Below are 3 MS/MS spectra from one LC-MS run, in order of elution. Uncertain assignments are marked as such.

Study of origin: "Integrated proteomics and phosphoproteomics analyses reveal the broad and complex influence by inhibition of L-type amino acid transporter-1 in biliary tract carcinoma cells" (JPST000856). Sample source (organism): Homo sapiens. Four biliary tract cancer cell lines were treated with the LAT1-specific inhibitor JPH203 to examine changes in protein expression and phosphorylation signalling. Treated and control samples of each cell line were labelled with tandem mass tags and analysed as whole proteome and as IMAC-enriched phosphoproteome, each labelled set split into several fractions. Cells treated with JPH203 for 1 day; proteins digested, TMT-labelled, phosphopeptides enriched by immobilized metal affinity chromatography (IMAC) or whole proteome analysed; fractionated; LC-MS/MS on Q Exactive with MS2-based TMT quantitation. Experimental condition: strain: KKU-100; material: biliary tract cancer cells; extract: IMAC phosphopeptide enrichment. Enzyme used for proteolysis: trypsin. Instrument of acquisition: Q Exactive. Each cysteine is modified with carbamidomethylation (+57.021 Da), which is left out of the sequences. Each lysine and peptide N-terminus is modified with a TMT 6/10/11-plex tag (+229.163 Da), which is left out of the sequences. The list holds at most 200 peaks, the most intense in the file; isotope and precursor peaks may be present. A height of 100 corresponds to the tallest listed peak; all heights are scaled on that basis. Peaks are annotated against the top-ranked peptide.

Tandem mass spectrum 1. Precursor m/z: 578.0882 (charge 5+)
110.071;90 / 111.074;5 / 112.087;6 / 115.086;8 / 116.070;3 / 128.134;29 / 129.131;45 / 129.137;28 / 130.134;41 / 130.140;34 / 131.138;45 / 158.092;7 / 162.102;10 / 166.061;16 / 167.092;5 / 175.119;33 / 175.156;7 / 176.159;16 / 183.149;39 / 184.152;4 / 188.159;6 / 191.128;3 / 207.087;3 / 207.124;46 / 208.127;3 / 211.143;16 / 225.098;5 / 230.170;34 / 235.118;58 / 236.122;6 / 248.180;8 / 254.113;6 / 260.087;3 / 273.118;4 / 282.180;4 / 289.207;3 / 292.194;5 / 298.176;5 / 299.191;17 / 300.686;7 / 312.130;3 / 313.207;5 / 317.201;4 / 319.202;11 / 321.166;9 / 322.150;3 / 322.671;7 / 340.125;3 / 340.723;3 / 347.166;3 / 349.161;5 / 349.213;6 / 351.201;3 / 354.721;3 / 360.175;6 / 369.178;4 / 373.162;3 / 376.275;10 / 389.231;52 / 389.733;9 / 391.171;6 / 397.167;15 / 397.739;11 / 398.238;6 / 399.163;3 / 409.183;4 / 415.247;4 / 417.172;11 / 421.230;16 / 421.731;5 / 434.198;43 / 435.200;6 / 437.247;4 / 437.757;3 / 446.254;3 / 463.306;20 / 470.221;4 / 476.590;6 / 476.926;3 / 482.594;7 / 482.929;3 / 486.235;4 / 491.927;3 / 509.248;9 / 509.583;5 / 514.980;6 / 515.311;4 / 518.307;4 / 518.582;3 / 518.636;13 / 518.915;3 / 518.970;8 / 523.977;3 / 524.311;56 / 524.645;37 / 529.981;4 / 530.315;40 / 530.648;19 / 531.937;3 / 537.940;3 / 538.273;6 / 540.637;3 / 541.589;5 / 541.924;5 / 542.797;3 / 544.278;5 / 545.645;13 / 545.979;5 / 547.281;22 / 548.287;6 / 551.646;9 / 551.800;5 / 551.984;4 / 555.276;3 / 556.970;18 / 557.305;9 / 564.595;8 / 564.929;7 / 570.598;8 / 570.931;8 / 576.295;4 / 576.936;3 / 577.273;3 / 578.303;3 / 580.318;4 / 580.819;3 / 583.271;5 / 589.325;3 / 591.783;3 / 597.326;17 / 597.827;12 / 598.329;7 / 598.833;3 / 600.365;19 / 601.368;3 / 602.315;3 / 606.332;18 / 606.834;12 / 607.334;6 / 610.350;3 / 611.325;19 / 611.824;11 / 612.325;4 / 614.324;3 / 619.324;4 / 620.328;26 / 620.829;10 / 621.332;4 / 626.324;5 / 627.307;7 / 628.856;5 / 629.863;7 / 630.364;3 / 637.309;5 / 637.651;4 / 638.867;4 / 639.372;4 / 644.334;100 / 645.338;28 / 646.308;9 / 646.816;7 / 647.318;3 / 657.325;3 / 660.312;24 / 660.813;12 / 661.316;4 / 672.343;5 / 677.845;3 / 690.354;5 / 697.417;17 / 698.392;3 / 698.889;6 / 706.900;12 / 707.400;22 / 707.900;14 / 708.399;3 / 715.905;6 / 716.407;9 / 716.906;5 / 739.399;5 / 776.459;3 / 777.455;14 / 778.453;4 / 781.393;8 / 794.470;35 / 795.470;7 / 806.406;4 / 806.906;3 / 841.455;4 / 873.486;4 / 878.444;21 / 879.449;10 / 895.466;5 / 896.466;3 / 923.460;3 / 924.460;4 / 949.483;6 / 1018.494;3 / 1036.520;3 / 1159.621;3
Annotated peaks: 175.119 [y1 +R], 347.166 [y3 +GD], 434.198 [y4 +S], 547.281 [y5 +I], 644.334 [y6 +P], 322.671 [y6++], 781.393 [y7 +H], 878.444 [y8 +P], 949.483 [y9 +A], 1159.621 [y11 +PL], 580.318 [y11++], 397.167 [b1 +S[Phospho]], 369.178 [b4++ +PSR], 486.235 [b6++ +PH], 591.783 [b9++ +PGG], 660.312 [b10++ +H], 518.582 [b12+++ +PH], 158.092 [y1-NH3], 273.118 [y2-NH3], 417.172 [y4-NH3], 626.324 [y6-H2O], 627.307 [y6-NH3], 1018.494 [y20-NH3++], 639.372 [b4-H3PO4], 360.175 [b4-H2O++], 873.486 [b6-H3PO4], 437.247 [b6-H3PO4++], 542.797 [b9-H3PO4++], 583.271 [b9-NH3++], 611.325 [b10-H3PO4++], 260.087 [internal SGD], 282.180 [internal PLA], 298.176 [internal SPL], 312.130 [internal HSS], 322.150 [internal PHS], 349.161 [internal HPGG], 409.183 [internal PHSS], 470.221 [internal PISGD], 110.071 [immonium H], 112.087 [immonium R-NH3], 230.170 [intact tag], 128.134 [tag reporter], 129.131 [tag reporter], 129.137 [tag reporter], 130.134 [tag reporter], 130.140 [tag reporter], 131.138 [tag reporter], 111.074 [immonium H M+1], 435.200 [y4 M+1], 518.915 [b12+++ M+1], 548.287 [y5 M+1], 580.819 [y11++ M+1], 611.824 [b10-H3PO4++ M+1], 612.325 [b10-H3PO4++ M+2], 645.338 [y6 M+1], 660.813 [b10++ M+1], 661.316 [b10++ M+2], 879.449 [y8 M+1]
Interpretation: S[Phospho]PSRPHPGGHPHSSPLAPHPISGDR (very likely)
PTMs: phosphorylation on S1; Chemical formula: C119[13C]4H190N40[15N]O38P; Protein's organism: Homo sapiens; Order not shown by the fragments: P2-R4, P5-H6, P7-G9, P11-H12, P15-L16, G23-D24

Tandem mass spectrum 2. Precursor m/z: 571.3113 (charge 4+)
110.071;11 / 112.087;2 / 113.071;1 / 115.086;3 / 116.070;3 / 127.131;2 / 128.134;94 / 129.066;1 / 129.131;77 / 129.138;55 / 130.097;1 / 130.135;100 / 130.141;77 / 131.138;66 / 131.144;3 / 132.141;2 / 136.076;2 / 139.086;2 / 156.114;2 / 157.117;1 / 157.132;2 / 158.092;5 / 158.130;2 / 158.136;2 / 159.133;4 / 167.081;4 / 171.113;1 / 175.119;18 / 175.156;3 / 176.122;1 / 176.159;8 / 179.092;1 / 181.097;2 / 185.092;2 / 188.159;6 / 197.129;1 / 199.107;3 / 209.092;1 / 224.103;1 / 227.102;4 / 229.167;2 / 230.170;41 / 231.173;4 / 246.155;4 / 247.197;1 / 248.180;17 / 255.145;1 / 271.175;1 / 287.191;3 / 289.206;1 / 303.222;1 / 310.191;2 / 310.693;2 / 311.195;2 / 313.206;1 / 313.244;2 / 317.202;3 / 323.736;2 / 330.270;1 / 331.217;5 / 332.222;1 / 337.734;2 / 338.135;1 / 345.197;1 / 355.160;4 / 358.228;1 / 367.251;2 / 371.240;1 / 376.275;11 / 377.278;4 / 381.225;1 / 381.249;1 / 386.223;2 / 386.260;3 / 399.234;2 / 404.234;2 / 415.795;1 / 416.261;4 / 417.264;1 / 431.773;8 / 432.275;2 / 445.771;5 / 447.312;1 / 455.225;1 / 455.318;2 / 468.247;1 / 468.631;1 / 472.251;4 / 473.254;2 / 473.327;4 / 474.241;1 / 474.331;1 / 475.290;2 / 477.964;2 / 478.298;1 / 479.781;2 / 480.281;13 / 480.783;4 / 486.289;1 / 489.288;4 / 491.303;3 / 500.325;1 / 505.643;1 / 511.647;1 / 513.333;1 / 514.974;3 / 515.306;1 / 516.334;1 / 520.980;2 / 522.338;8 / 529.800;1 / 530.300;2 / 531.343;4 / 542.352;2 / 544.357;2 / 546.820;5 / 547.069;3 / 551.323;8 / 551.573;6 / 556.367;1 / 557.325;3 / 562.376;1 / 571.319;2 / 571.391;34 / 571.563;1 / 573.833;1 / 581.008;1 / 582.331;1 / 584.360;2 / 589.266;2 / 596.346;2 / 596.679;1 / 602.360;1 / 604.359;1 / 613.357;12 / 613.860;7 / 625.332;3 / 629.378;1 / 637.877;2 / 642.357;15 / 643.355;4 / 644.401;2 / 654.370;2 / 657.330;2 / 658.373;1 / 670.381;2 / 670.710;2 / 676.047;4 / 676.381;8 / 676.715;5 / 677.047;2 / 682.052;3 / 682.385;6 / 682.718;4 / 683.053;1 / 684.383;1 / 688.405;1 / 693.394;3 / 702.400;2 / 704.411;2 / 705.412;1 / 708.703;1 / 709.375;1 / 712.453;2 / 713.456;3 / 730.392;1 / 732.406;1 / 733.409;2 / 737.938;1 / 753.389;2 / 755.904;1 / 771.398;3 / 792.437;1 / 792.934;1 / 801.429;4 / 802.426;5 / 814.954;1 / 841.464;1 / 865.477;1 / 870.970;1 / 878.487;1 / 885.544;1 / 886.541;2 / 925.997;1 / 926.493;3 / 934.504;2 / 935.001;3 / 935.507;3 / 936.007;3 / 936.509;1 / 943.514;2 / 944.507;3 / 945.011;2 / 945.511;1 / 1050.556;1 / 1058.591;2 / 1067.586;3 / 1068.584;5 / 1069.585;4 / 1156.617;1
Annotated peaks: 175.119 [y1 +R], 416.261 [y3 +QL], 642.357 [y5 +PE], 771.398 [y6 +E], 613.357 [y8++ +PK], 317.202 [b1 +S], 337.734 [b2++ +K], 381.249 [b3++ +S], 445.771 [b4++ +E], 158.092 [y1-NH3], 271.175 [y2-NH3], 399.234 [y3-NH3], 625.332 [y5-NH3], 753.389 [y6-H2O], 604.359 [y8-H2O++], 755.904 [y11-H3PO4++], 480.281 [b5-H3PO4++], 289.206 [a1], 546.820 [parent-H3PO4++++], 355.160 [internal PEQ], 468.247 [internal PEQL], 584.360 [internal PKE], 112.087 [immonium R-NH3], 230.170 [intact tag], 127.131 [tag reporter], 128.134 [tag reporter], 129.131 [tag reporter], 129.138 [tag reporter], 130.135 [tag reporter], 130.141 [tag reporter], 131.138 [tag reporter], 131.144 [tag reporter], 132.141 [tag reporter M+1], 176.122 [y1 M+1], 231.173 [intact tag M+1], 417.264 [y3 M+1], 480.783 [b5-H3PO4++ M+1], 547.069 [parent-H3PO4++++ M+1], 613.860 [y8++ M+1], 643.355 [y5 M+1]
Interpretation: SKSES[Phospho]PKEPEQLR (very likely)
PTMs: phosphorylation on S5; Chemical formula: C87[13C]12H168N22[15N]3O33P; Order not shown by the fragments: P6-K7, P9-E10, Q11-L12

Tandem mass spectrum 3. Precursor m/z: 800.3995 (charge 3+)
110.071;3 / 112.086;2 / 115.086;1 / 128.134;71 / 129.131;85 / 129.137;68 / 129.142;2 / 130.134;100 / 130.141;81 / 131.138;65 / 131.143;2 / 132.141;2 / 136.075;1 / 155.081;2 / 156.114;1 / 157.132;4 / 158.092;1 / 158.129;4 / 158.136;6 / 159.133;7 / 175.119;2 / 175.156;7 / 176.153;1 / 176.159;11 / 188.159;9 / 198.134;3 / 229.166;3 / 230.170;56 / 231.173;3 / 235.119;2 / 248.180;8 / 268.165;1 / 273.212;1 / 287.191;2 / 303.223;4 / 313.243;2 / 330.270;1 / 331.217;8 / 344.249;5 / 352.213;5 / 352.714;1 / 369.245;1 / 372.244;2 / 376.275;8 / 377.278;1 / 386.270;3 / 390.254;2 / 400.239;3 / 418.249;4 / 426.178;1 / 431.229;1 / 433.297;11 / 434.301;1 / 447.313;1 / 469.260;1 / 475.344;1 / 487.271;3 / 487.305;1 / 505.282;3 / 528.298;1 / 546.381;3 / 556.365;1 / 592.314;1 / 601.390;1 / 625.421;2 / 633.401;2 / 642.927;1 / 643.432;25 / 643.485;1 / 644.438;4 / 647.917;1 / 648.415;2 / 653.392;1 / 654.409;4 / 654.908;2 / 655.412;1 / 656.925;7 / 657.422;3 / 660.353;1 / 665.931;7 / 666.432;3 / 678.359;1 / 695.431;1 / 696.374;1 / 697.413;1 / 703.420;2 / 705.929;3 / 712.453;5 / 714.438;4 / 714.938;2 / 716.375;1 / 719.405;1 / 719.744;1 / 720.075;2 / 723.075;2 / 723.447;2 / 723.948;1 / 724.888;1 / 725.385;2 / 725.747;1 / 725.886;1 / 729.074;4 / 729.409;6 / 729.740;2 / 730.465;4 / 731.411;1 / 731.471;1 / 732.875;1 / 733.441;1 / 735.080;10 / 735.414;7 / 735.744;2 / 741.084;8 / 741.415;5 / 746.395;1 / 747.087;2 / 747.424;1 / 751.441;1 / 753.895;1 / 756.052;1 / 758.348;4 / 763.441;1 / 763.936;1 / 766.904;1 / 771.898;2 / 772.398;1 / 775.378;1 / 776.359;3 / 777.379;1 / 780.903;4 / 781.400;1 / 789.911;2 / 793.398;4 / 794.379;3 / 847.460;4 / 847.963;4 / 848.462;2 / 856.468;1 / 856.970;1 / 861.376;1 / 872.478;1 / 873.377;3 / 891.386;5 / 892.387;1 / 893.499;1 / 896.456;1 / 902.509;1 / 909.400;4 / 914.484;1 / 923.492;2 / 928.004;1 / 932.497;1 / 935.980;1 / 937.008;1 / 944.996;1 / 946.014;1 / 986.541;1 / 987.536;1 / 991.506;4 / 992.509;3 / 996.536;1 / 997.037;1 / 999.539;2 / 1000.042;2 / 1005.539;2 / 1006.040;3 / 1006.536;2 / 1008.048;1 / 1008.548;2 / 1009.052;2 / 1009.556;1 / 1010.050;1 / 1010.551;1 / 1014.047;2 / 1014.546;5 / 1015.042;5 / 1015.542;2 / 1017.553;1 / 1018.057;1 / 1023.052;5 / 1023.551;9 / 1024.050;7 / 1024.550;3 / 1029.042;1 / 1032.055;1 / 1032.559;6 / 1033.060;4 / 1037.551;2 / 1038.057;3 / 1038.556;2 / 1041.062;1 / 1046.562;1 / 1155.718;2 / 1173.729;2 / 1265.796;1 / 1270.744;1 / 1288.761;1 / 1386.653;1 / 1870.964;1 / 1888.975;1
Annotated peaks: 376.275 [y1 +K], 433.297 [y2 +G], 546.381 [y3 +L], 643.432 [y4 +P], 730.465 [y5 +S], 331.217 [b1 +T], 418.249 [b2 +S], 505.282 [b3 +S], 592.314 [b4 +S], 625.421 [y4-H2O], 712.453 [y5-H2O], 656.925 [y8-H3PO4++], 714.438 [y9-H3PO4++], 400.239 [b2-H2O], 487.271 [b3-H2O], 776.359 [b6-H3PO4], 891.386 [b7-H3PO4], 303.223 [a1], 390.254 [a2], 268.165 [internal PLG], 112.086 [immonium R-NH3], 230.170 [intact tag], 128.134 [tag reporter], 129.131 [tag reporter], 129.137 [tag reporter], 129.142 [tag reporter], 130.134 [tag reporter], 130.141 [tag reporter], 131.138 [tag reporter], 131.143 [tag reporter], 132.141 [tag reporter M+1], 231.173 [intact tag M+1], 377.278 [y1 M+1], 434.301 [y2 M+1], 644.438 [y4 M+1], 657.422 [y8-H3PO4++ M+1], 714.938 [y9-H3PO4++ M+1], 731.471 [y5 M+1], 892.387 [b7-H3PO4 M+1]
Interpretation: TSSSS[Phospho]DDS[Phospho]KRSPLGK (toss-up); alternatively TSSSS[Phospho]DDSKRS[Phospho]PLGK (toss-up)
The doubt is over which residue is modified.
Protein's organism: Homo sapiens